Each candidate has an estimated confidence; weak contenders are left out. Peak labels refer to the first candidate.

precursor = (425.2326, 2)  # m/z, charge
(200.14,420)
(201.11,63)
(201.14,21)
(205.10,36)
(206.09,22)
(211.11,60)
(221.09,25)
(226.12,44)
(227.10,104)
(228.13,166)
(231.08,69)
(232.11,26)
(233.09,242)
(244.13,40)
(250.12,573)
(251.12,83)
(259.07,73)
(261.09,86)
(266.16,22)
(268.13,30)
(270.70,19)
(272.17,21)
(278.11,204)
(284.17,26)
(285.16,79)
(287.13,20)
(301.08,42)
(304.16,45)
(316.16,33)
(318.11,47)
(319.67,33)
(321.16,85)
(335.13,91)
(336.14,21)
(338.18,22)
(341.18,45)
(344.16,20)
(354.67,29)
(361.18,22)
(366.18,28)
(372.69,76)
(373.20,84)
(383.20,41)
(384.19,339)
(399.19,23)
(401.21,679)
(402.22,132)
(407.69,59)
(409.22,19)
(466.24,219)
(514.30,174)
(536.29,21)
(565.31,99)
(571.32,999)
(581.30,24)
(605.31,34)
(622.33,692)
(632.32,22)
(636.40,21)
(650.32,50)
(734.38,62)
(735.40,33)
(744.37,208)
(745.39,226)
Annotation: a2 (200.14) | b2-NH3 (211.11) | b2 (228.13) | b3-NH3 (268.13) | b3 (285.16) | y2-NH3 (321.16) | y2 (338.18) | y3 (409.22) | y4 (466.24) | y5 (565.31) | y6-NH3 (605.31) | y6 (622.33)
Peptide call: NLGVGAYR
Conf.: 98%
Modified residues: none
Monoisotopic mass: 848.4505 Da
Share of listed intensity explained: 26%
Cleavages seen: 5 of 7
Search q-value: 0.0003
Cleavage: one end was not made by the enzyme
Stretches of unproven order: N1-L2, Y7-R8

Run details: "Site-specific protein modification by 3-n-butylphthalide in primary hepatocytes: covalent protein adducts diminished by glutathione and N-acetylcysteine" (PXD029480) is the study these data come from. Sample organism: Rattus norvegicus. Peptides were produced with trypsin as the protease. The mass spectrometer used for acquisition was Q Exactive HF-X.